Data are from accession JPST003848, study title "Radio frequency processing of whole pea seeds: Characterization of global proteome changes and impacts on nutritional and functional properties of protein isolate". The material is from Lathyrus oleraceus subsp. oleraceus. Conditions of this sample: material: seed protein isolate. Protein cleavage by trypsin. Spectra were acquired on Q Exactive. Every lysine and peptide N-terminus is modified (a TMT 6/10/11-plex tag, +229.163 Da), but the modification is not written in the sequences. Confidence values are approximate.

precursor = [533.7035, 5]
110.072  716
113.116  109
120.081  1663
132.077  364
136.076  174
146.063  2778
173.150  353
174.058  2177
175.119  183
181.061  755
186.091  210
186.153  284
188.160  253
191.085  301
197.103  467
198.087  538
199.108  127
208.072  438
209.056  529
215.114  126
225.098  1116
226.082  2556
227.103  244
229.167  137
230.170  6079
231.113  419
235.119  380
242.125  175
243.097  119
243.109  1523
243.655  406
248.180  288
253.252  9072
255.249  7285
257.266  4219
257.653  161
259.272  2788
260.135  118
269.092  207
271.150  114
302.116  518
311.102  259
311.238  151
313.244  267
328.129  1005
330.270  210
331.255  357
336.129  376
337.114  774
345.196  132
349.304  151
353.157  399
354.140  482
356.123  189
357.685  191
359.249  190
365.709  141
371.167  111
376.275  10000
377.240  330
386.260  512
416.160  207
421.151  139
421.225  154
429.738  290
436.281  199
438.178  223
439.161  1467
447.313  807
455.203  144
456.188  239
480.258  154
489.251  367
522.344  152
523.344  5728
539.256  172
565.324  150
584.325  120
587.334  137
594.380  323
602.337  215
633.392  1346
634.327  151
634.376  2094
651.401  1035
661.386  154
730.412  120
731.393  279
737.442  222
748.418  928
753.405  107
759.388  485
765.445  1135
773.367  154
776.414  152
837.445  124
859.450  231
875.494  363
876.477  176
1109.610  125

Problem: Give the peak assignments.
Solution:
y1 +K	376.275
y2 +A	447.313
y3 +F	594.380
b1 +F	377.240
b2++ +H	257.653
b3++ +K	436.281
b5++ +EE	565.324
y1-NH3	359.249
imm. H	110.072
imm. F	120.081
tag ion	230.170

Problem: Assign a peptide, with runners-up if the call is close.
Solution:
- FHKEEEKNDPEFAK | 98%